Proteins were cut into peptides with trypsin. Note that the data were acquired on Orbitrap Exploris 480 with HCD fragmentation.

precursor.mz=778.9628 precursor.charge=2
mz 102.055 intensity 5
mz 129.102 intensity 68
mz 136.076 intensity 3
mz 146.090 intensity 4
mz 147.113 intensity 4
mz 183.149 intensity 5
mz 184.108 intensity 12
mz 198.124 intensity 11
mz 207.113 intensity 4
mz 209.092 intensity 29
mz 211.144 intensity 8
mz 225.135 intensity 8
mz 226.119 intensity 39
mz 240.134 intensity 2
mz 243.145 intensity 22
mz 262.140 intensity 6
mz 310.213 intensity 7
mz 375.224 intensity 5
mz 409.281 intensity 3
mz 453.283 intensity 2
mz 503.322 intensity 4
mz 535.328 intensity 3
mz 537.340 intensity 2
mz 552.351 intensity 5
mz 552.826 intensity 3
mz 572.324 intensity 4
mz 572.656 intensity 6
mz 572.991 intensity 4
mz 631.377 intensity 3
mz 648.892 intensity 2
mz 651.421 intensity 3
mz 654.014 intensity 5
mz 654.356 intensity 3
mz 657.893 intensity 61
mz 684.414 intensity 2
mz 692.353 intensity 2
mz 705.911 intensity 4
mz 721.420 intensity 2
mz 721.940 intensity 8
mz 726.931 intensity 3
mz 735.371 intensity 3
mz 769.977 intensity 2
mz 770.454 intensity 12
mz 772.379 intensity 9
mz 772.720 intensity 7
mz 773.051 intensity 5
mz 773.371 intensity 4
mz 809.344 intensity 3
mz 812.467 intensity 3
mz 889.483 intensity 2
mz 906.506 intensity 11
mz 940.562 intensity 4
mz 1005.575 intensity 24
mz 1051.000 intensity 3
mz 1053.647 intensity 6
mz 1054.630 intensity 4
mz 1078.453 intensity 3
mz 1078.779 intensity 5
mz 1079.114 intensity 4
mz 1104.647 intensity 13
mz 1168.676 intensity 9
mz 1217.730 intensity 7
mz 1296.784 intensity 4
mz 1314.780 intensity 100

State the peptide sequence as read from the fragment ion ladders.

Precursor: m/z 778.9628; charge: 2+; neutral mass: 1555.911 Da.

y-ion series, C-terminus onward, starting at 19.018 (water plus a proton):
y1 147.113: +128.095 = K
y2 262.140: +115.027 = D
y3 375.224: +113.084 = L/I
y4 503.322: +128.098 = K
y5 631.377: +128.055 = Q
y7 906.506: +275.129 = tentatively F + Q, or K + M(+15.99), order unknown
y8 1005.575: +99.069 = V
y9 1104.647: +99.072 = V
y10 1217.730: +113.083 = L/I
y11 1314.780: +97.050 = P
From the final y ion to the full peptide (MH+): 242.14 = tentatively E + L/I, or K + N, order unknown

b fragments, read from the N-terminus, starting with one proton (1.007):
b2 243.145: +242.138 = tentatively E + L/I, or K + N, order unknown
b4 453.283: +210.138 = tentatively L/I + P, order unknown
b5 552.351: +99.068 = V
b6 651.421: +99.070 = V

From these steps alone: <242.138>PLVV<275.129>QKLDK. I and L are not distinguished.

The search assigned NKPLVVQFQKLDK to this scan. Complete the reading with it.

242.138 Da is NK, whose residues add up to 242.138.
275.129 Da is QF, whose residues add up to 275.127.
Whole peptide: calculated 1555.909 Da, measured 1555.911.

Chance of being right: 0.99
Fragment ions: 147.11 = y1; 262.14 = y2; 375.22 = y3; 503.32 = y4; 631.38 = y5; 906.51 = y7; 1005.58 = y8; 1104.65 = y9; 552.83 = y9(2+); 1217.73 = y10; 1314.78 = y11; 657.89 = y11(2+); 721.94 = y12(2+); 243.15 = b2; 453.28 = b4; 552.35 = b5; 651.42 = b6; 705.91 = b12(2+); 129.10 = y1-H2O; 889.48 = y7-NH3; 648.89 = y11-H2O(2+); 225.14 = b2-H2O; 226.12 = b2-NH3; 535.33 = b5-NH3; 770.45 = precursor-NH3(2+); 183.15 = int. PL-CO; 211.14 = int. PL; 310.21 = int. PLV; 409.28 = int. PLVV; 537.34 = int. PLVVQ; 684.41 = int. PLVVQF